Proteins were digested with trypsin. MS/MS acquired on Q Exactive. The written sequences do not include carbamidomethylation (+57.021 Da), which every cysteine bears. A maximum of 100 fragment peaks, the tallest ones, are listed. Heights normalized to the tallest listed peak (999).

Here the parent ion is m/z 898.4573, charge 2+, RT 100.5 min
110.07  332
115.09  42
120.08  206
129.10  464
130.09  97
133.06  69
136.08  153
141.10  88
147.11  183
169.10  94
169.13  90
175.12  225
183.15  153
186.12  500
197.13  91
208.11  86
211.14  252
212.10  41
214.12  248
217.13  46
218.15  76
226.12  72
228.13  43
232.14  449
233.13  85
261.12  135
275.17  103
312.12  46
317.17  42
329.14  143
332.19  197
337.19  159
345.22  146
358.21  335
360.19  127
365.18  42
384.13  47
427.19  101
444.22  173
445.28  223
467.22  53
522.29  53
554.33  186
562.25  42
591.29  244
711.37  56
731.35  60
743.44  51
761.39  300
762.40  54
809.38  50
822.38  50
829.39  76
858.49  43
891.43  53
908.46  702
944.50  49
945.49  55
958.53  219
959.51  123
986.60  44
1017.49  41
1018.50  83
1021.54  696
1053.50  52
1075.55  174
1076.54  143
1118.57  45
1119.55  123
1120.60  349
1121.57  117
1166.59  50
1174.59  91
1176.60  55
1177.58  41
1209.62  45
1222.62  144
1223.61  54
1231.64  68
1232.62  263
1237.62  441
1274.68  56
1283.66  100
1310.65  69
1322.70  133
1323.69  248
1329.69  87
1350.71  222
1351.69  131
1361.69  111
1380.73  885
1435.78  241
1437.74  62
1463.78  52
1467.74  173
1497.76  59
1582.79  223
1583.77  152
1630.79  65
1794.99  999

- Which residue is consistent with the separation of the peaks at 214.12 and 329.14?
  Peak-to-peak difference 115.02; matches aspartate (D), residue mass 115.03.

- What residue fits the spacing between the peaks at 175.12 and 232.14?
  The residue matching the gap of 57.02 is glycine (G), residue mass 57.02.

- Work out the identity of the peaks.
  1380.73: y12+, 908.46: y8+, 1021.54: y9+, 186.12: a2+, 232.14: y2+, 358.21: internal-IFP, 761.39: y7+, 214.12: b2+, 591.29: y5+, 175.12: y1+, 1582.79: y14+, 120.08: imm F, 444.22: y4+, 1467.74: y13+, 136.08: imm Y, 329.14: b3+, 360.19: internal-PYV, 427.19: y4-NH3+, 1283.66: y11+, 891.43: y8-NH3+, 312.12: b3-NH3+, 1017.49: b9-H2O+

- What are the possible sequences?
  NVDSPYVIFGIFPDGR
How sure: firm

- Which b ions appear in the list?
  b2 and b3.